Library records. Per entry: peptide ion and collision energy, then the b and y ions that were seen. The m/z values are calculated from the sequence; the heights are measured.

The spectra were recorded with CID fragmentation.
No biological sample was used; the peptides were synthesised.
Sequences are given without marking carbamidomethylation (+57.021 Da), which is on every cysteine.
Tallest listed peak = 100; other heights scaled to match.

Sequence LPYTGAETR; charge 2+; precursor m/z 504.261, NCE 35
(175.119 | 1) "y1"
(211.144 | 7) "b2"
(267.138 | 1) "y5^2"
(276.167 | 18) "y2"
(317.661 | 1) "y6^2"
(374.207 | 5) "b3"
(399.193 | 6) "y7^2"
(405.209 | 2) "y3"
(447.719 | 100) "y8^2"
(475.255 | 5) "b4"
(476.246 | 4) "y4"
(532.277 | 1) "b5"
(533.268 | 27) "y5"
(603.314 | 1) "b6"
(634.315 | 28) "y6"
(732.356 | 9) "b7"
(797.379 | 30) "y7"
(833.404 | 1) "b8"
(894.432 | 6) "y8"

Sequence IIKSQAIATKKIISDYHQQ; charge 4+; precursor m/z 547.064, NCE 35
(178.139 | 1) "b3^2"
(227.175 | 5) "b2"
(275.135 | 2) "y2"
(288.132 | 1) "y4^2"
(321.203 | 3) "b6^2"
(345.646 | 1) "y5^2"
(352.225 | 1) "b10^3"
(355.270 | 1) "b3"
(377.745 | 1) "b7^2"
(377.865 | 1) "y9^3"
(389.162 | 2) "y6^2"
(394.924 | 1) "b11^3"
(412.194 | 2) "y3"
(413.263 | 1) "b8^2"
(420.563 | 1) "y10^3"
(432.618 | 1) "b12^3"
(442.302 | 1) "b4"
(445.704 | 4) "y7^2"
(454.245 | 3) "y11^3"
(470.313 | 2) "b13^3"
(477.925 | 7) "y12^3"
(502.246 | 1) "y8^2"
(515.619 | 7) "y13^3"
(527.835 | 10) "b10^2"
(539.298 | 16) "y14^3"
(566.293 | 2) "y9^2"
(570.361 | 2) "b5"
(575.257 | 8) "y4"
(591.882 | 6) "b11^2"
(592.021 | 6) "b16^3"
(610.995 | 16) "y16^3"
(630.341 | 4) "y10^2"
(637.707 | 27) "b17^3"
(641.398 | 15) "b6"
(648.424 | 44) "b12^2"
(653.693 | 100) "y17^3"
(680.393 | 22) "b18^3"
(680.865 | 22) "y11^2"
(690.284 | 3) "y5"
(716.383 | 36) "y12^2"
(748.482 | 2) "b14^2"
(754.482 | 3) "b7"
(772.925 | 4) "y13^2"
(777.316 | 9) "y6"
(805.996 | 2) "b15^2"
(808.444 | 3) "y14^2"
(825.519 | 1) "b8"
(872.473 | 1) "y15^2"
(887.527 | 2) "b16^2"
(890.400 | 4) "y7"
(915.989 | 7) "y16^2"
(926.567 | 1) "b9"
(956.057 | 1) "b17^2"
(980.037 | 1) "y17^2"
(1003.484 | 2) "y8"
(1036.579 | 1) "y18^2"
(1054.662 | 1) "b10"
(1131.579 | 1) "y9"
(1182.757 | 1) "b11"

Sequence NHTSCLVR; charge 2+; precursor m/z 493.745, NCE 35
(175.119 | 5) "y1"
(252.109 | 51) "b2"
(274.155 | 4) "y4^2"
(274.187 | 4) "y2"
(353.157 | 8) "b3"
(357.155 | 1) "b6^2"
(368.195 | 1) "y6^2"
(387.271 | 2) "y3"
(406.690 | 1) "b7^2"
(436.724 | 34) "y7^2"
(440.189 | 2) "b4"
(547.302 | 9) "y4"
(600.219 | 2) "b5"
(634.334 | 35) "y5"
(713.304 | 4) "b6"
(735.382 | 100) "y6"
(812.372 | 6) "b7"
(872.441 | 1) "y7"

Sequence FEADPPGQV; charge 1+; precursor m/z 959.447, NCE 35
(277.118 | 1) "b2"
(303.166 | 1) "y3"
(348.155 | 1) "b3"
(400.219 | 6) "y4"
(463.182 | 1) "b4"
(497.272 | 100) "y5"
(560.235 | 2) "b5"
(612.299 | 7) "y6"
(657.288 | 1) "b6"
(683.336 | 2) "y7"
(714.309 | 5) "b7"
(812.378 | 1) "y8"
(842.368 | 41) "b8"

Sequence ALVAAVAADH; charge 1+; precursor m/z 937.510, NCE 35
(284.197 | 4) "b3"
(342.141 | 23) "y3"
(355.234 | 19) "b4"
(413.178 | 45) "y4"
(426.271 | 58) "b5"
(512.246 | 34) "y5"
(525.340 | 74) "b6"
(583.283 | 25) "y6"
(596.377 | 100) "b7"
(654.321 | 24) "y7"
(667.414 | 71) "b8"
(753.389 | 13) "y8"
(782.441 | 72) "b9"
(866.473 | 2) "y9"

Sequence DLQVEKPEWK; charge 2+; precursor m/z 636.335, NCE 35
(229.118 | 17) "b2"
(333.192 | 85) "y2"
(344.195 | 2) "y5^2"
(357.177 | 50) "b3"
(357.195 | 50) "b6^2"
(405.721 | 1) "b7^2"
(456.245 | 28) "b4"
(458.250 | 4) "y7^2"
(462.235 | 3) "y3"
(470.243 | 1) "b8^2"
(522.280 | 52) "y8^2"
(559.287 | 77) "y4"
(563.282 | 2) "b9^2"
(578.822 | 76) "y9^2"
(585.288 | 30) "b5"
(687.382 | 62) "y5"
(713.383 | 3) "b6"
(810.436 | 1) "b7"
(816.425 | 93) "y6"
(915.493 | 100) "y7"
(939.478 | 91) "b8"
(1043.552 | 15) "y8"
(1125.557 | 17) "b9"
(1156.636 | 1) "y9"

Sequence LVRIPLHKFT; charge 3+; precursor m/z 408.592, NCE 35
(120.066 | 4) "y1"
(185.134 | 12) "b3^2"
(198.118 | 1) "y3^2"
(213.160 | 5) "b2"
(241.676 | 7) "b4^2"
(266.648 | 45) "y4^2"
(267.134 | 13) "y2"
(290.202 | 91) "b5^2"
(323.190 | 1) "y5^2"
(346.745 | 19) "b6^2"
(369.261 | 19) "b3"
(371.716 | 16) "y6^2"
(395.229 | 20) "y3"
(415.274 | 6) "b7^2"
(428.258 | 1) "y7^2"
(479.321 | 37) "b8^2"
(482.345 | 34) "b4"
(506.309 | 50) "y8^2"
(532.288 | 64) "y4"
(552.856 | 100) "b9^2"
(555.843 | 53) "y9^2"
(579.398 | 5) "b5"
(645.372 | 8) "y5"
(692.482 | 24) "b6"
(742.425 | 3) "y6"
(829.541 | 5) "b7"
(855.509 | 1) "y7"

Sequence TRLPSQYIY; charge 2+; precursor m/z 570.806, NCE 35
(182.081 | 6) "y1"
(258.156 | 2) "b2"
(278.166 | 1) "b5^2"
(295.165 | 4) "y2"
(342.195 | 1) "b6^2"
(371.240 | 2) "b3"
(423.727 | 16) "b7^2"
(458.229 | 4) "y3"
(468.293 | 1) "b4"
(480.269 | 100) "b8^2"
(555.325 | 1) "b5"
(586.287 | 1) "y4"
(673.319 | 1) "y5"
(683.383 | 4) "b6"
(770.372 | 2) "y6"
(846.447 | 14) "b7"
(883.456 | 3) "y7"
(959.531 | 21) "b8"

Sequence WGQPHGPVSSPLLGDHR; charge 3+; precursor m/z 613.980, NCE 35
(175.119 | 2) "y1"
(214.106 | 1) "y3^2"
(242.617 | 2) "y4^2"
(244.108 | 4) "b2"
(299.159 | 7) "y5^2"
(312.178 | 59) "y2"
(332.154 | 1) "b6^2"
(355.701 | 2) "y6^2"
(372.167 | 16) "b3"
(380.680 | 1) "b7^2"
(404.227 | 48) "y7^2"
(427.205 | 7) "y3"
(430.214 | 6) "b8^2"
(447.743 | 15) "y8^2"
(469.219 | 1) "b4"
(484.226 | 88) "y4"
(491.259 | 9) "y9^2"
(517.246 | 10) "b10^2"
(565.773 | 9) "b11^2"
(589.320 | 14) "y11^2"
(597.310 | 63) "y5"
(606.278 | 8) "b5"
(617.831 | 2) "y12^2"
(622.315 | 7) "b12^2"
(663.300 | 4) "b6"
(678.857 | 36) "b13^2"
(686.360 | 9) "y13^2"
(707.367 | 4) "b14^2"
(710.394 | 18) "y6"
(734.886 | 100) "y14^2"
(760.353 | 3) "b7"
(764.881 | 31) "b15^2"
(798.916 | 7) "y15^2"
(807.447 | 43) "y7"
(827.426 | 22) "y16^2"
(833.410 | 10) "b16^2"
(859.421 | 12) "b8"
(894.479 | 6) "y8"
(946.453 | 7) "b9"
(981.511 | 10) "y9"
(1033.485 | 22) "b10"
(1080.580 | 6) "y10"
(1130.538 | 1) "b11"
(1177.632 | 1) "y11"
(1234.654 | 2) "y12"
(1243.622 | 4) "b12"
(1356.706 | 1) "b13"
(1413.727 | 1) "b14"
(1528.754 | 1) "b15"

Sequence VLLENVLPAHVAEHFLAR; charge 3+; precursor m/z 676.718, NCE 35
(213.160 | 5) "b2"
(246.156 | 1) "y2"
(322.187 | 1) "y5^2"
(326.244 | 4) "b3"
(359.240 | 1) "y3"
(386.709 | 1) "y6^2"
(422.227 | 1) "y7^2"
(455.286 | 3) "b4"
(471.761 | 1) "y8^2"
(506.309 | 2) "y4"
(540.291 | 6) "y9^2"
(543.819 | 1) "b10^2"
(569.329 | 9) "b5"
(575.809 | 2) "y10^2"
(593.353 | 1) "b11^2"
(624.336 | 68) "y11^2"
(628.872 | 1) "b12^2"
(643.367 | 7) "y5"
(668.398 | 8) "b6"
(680.878 | 8) "y12^2"
(693.393 | 1) "b13^2"
(730.412 | 24) "y13^2"
(761.922 | 1) "b14^2"
(772.410 | 3) "y6"
(781.482 | 6) "b7"
(787.434 | 56) "y14^2"
(835.457 | 1) "b15^2"
(843.447 | 16) "y7"
(851.955 | 60) "y15^2"
(891.999 | 1) "b16^2"
(908.497 | 100) "y16^2"
(942.516 | 4) "y8"
(949.572 | 1) "b9"
(1079.574 | 1) "y9"
(1086.631 | 1) "b10"
(1150.612 | 1) "y10"
(1185.699 | 1) "b11"
(1247.664 | 1) "y11"
(1256.736 | 1) "b12"
(1360.748 | 1) "y12"
(1385.779 | 1) "b13"